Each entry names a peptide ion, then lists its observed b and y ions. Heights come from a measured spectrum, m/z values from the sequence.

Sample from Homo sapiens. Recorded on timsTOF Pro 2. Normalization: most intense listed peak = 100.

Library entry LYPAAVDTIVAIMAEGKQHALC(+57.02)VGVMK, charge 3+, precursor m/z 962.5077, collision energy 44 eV
277.155;79 <b2>
434.243;27 <y4>
445.245;15 <b4>
516.282;40 <b5>
664.352;12 <y12++>
693.342;62 <y6>
829.912;25 <y15++>
831.425;51 <b8>
872.471;16 <b17++>
877.463;32 <y8>
921.973;100 <y17++>
971.507;88 <y18++>
1028.049;60 <y19++>
1078.573;51 <y20++>
1136.087;69 <y21++>
1177.106;50 <b22++>
1185.621;43 <y22++>
1221.139;31 <y23++>
1256.658;32 <y24++>
1305.184;14 <y25++>
1456.740;48 <y13>

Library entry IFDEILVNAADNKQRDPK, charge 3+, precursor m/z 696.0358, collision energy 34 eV
244.166;42 <y2>
261.160;85 <b2>
376.187;100 <b3>
571.799;91 <y10++>
618.313;36 <b5>
678.355;17 <y12++>
734.897;79 <y13++>
791.439;32 <y14++>
855.960;33 <y15++>
913.474;17 <y16++>
987.008;77 <y17++>

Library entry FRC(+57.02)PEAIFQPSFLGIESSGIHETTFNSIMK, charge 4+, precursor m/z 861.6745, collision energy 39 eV
278.153;56 <y2>
381.174;35 <b6++>
391.237;68 <y3>
437.716;94 <b7++>
464.207;27 <b3>
478.269;53 <y4>
511.250;29 <b8++>
575.279;100 <b9++>
592.312;40 <y5>
604.292;55 <y10++>
623.805;53 <b10++>
690.303;60 <b5>
740.856;26 <b12++>
761.340;26 <b6>
840.428;48 <y7>
874.424;98 <b7>
897.441;13 <y16++>
925.951;53 <y17++>
941.476;13 <y8>
982.493;25 <y18++>
1021.492;56 <b8>
1056.027;67 <y19++>
1070.519;60 <y9>
1148.070;55 <y21++>
1149.551;44 <b9>
1187.586;48 <b21++>
1207.578;13 <y10>
1302.631;13 <b23++>
1320.662;54 <y11>
1333.636;14 <b11>
1377.683;13 <y12>

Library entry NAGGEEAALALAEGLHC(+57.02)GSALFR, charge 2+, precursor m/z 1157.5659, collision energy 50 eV
429.173;50 <b5>
558.215;46 <b6>
700.290;58 <b8>
810.393;22 <y7>
997.495;44 <b11>
1117.557;42 <y10>
1246.600;76 <y11>
1317.637;22 <y12>
1501.758;100 <y14>

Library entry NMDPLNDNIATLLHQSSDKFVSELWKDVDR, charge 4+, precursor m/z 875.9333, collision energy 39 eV
246.091;72 <b2>
361.118;15 <b3>
389.214;37 <y3>
458.170;97 <b4>
504.241;67 <y4>
697.359;50 <y11++>
818.416;51 <y6>
862.436;14 <y14++>
905.952;50 <y15++>
914.367;100 <b8>
931.500;26 <y7>
1147.574;65 <y9>
1237.637;76 <y21++>
1408.714;13 <y24++>

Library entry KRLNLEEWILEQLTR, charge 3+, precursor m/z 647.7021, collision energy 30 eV
276.167;87 <y2>
389.251;76 <y3>
517.309;40 <y4>
535.293;18 <b8++>
591.835;100 <b9++>
625.414;16 <b5>
646.352;44 <y5>
648.377;61 <b10++>
754.457;42 <b6>
759.436;77 <y6>
872.520;55 <y7>
883.500;37 <b7>
1187.642;16 <y9>

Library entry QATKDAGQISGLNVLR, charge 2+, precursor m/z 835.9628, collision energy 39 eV
288.203;87 <y2>
301.151;20 <b3>
429.246;87 <b4>
501.314;42 <y4>
544.273;82 <b5>
615.310;27 <b6>
671.420;71 <y6>
758.452;42 <y7>
800.390;44 <b8>
871.536;62 <y8>
913.474;18 <b9>
999.595;53 <y9>
1056.616;100 <y10>
1127.653;82 <y11>
1242.680;87 <y12>
1370.775;45 <y13>
1383.723;20 <b14>
1471.823;18 <y14>
1542.860;73 <y15>

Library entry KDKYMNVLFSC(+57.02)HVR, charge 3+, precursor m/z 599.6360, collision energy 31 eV
244.129;10 <b2>
329.658;100 <y5++>
372.224;20 <b3>
403.192;24 <y6++>
411.246;38 <y3>
440.223;58 <b7++>
496.765;39 <b8++>
535.287;67 <b4>
571.277;41 <y4>
658.309;70 <y5>
666.328;39 <b5>
762.360;26 <b12++>
805.377;38 <y6>
879.439;24 <b7>
918.461;42 <y7>
992.523;52 <b8>

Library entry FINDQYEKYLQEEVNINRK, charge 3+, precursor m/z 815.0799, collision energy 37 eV
261.160;22 <b2>
375.203;58 <b3>
417.257;33 <y3>
436.751;34 <y7++>
490.230;11 <b4>
501.272;34 <y8++>
565.302;58 <y9++>
618.288;13 <b5>
621.844;28 <y10++>
644.384;33 <y5>
657.822;62 <b10++>
703.375;10 <y11++>
721.851;26 <b11++>
743.452;40 <y6>
767.423;28 <y12++>
781.352;10 <b6>
831.944;29 <y13++>
850.894;52 <b13++>
872.495;36 <y7>
910.394;64 <b7>
913.476;100 <y14++>
977.505;31 <y15++>
1001.537;44 <y8>
1013.991;41 <b16++>
1035.019;42 <y16++>
1092.040;14 <y17++>
1129.596;61 <y9>
1242.680;24 <y10>
1314.636;15 <b10>
1405.743;10 <y11>

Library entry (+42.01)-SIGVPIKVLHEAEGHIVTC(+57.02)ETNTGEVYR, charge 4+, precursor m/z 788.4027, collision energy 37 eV
243.134;7 <b2>
300.155;100 <b3>
312.161;3 <y5++>
338.182;17 <y2>
362.685;8 <y6++>
399.224;26 <b4>
418.766;3 <b8++>
419.706;8 <y7++>
437.251;15 <y3>
496.277;8 <b5>
534.751;13 <y9++>
543.837;13 <b10++>
566.293;28 <y4>
608.358;16 <b11++>
609.361;14 <b6>
623.315;56 <y5>
643.877;9 <b12++>
665.291;3 <y11++>
708.398;12 <b13++>
724.362;43 <y6>
736.909;8 <b14++>
771.367;26 <y13++>
805.438;25 <b15++>
836.524;7 <b8>
838.405;40 <y7>
861.981;11 <b16++>
868.407;6 <y15++>
911.515;16 <b17++>
932.928;4 <y16++>
939.453;20 <y8>
949.608;6 <b9>
962.039;9 <b18++>
968.447;16 <y17++>
1032.968;9 <y18++>
1042.054;18 <b19++>
1068.496;21 <y9>
1101.498;20 <y19++>
1106.575;7 <b20++>
1157.099;4 <b21++>
1158.040;7 <y20++>
1207.574;8 <y21++>
1214.120;7 <b22++>
1215.710;18 <b11>
1228.526;30 <y10>
1271.621;9 <y22++>
1329.574;24 <y11>
1376.690;7 <y24++>
1428.642;18 <y12>
1541.726;3 <y13>

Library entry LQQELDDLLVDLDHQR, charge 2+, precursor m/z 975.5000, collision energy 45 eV
242.150;42 <b2>
303.178;11 <y2>
370.208;48 <b3>
440.236;72 <y3>
499.251;100 <b4>
555.263;57 <y4>
612.335;10 <b5>
668.347;43 <y5>
783.374;82 <y6>
842.389;27 <b7>
882.443;46 <y7>
955.473;12 <b8>
995.527;72 <y8>
1068.557;47 <b9>
1108.611;12 <y9>
1167.626;21 <b10>
1223.638;11 <y10>
1338.665;31 <y11>
1580.792;21 <y13>

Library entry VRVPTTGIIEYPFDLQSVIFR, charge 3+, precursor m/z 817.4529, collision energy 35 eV
256.177;9 <b2>
322.187;19 <y2>
355.245;18 <b3>
356.211;3 <b7++>
412.753;21 <b8++>
435.271;31 <y3>
469.295;56 <b9++>
533.816;38 <b10++>
534.340;26 <y4>
553.346;3 <b5>
562.809;14 <y9++>
611.335;100 <y10++>
615.348;33 <b11++>
621.372;32 <y5>
654.393;11 <b6>
663.874;17 <b12++>
692.867;31 <y11++>
711.415;38 <b7>
737.409;17 <b13++>
749.430;22 <y6>
824.499;40 <b8>
851.464;14 <b15++>
862.515;17 <y7>
937.583;25 <b9>
959.009;19 <b17++>
977.541;18 <y8>
1000.030;9 <y17++>
1008.544;4 <b18++>
1048.557;8 <y18++>
1066.625;49 <b10>
1124.610;27 <y9>
1221.663;77 <y10>
1229.689;29 <b11>
1384.726;16 <y11>
1513.769;8 <y12>
1626.853;14 <y13>